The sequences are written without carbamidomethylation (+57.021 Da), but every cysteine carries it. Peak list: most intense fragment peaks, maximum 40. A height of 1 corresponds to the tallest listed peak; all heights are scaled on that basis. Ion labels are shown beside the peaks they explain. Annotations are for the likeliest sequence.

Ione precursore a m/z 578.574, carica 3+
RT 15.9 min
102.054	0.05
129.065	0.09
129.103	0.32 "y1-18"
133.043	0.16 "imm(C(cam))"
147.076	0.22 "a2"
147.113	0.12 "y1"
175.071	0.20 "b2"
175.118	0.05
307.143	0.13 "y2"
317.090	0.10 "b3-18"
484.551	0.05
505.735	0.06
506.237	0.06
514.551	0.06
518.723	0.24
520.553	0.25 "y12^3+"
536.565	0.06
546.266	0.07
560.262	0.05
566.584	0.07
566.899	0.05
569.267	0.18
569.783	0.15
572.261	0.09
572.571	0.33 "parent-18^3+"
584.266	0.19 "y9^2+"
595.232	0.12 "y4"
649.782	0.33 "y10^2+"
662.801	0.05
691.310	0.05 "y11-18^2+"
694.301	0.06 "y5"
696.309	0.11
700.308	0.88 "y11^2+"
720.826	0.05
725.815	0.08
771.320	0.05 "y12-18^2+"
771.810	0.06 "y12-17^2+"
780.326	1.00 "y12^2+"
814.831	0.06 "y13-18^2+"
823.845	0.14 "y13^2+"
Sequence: SSCTMTRDTVCQCK (firm)
Formula: C64H112N22O26S4
Calculated monoisotopic mass: 1732.7001 Da

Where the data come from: The sample: run type: standard. Fragmented by HCD. Source: synthetic peptides.